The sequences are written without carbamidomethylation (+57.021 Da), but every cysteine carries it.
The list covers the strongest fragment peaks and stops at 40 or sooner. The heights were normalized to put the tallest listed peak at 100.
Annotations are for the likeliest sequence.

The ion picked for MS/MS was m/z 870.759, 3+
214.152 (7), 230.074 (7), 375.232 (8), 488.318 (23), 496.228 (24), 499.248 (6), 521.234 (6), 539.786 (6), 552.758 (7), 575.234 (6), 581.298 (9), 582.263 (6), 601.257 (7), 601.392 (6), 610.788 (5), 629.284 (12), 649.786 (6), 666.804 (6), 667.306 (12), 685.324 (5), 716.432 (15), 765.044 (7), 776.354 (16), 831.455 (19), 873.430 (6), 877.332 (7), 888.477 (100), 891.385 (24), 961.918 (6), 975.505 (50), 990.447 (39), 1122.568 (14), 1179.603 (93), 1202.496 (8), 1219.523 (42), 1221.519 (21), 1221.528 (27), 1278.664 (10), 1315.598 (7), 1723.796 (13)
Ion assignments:
- a(2), 214.15
- internal ND, 230.07
- y(3), 375.23
- y(4), 488.32
- y(11)-H2O(2+), 581.30
- y(5), 601.39
- b(6), 629.28
- y(6), 716.43
- b(7), 776.35
- y(7), 831.46
- y(8), 888.48
- b(8), 891.39
- y(9), 975.51
- b(9), 990.45
- y(10), 1122.57
- y(11), 1179.60
- b(11)-NH3, 1202.50
- b(11), 1219.52
- y(12), 1278.66
- b(12)-NH3, 1315.60
Best match: QLTNGDFDVNDLVGFSGDDIIVTR
Estimated confidence: high, 99%
Runners-up: none in contention
PTMs: none
Bond coverage: 15 of 23
Observed mass: 2609.255 Da

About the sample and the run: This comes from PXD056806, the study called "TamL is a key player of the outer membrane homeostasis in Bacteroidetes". The sample under study is from Flavobacterium johnsoniae. Sample conditions: medium: CYE medium. The sample was digested using trypsin. Mass spectrometer: timsTOF Pro.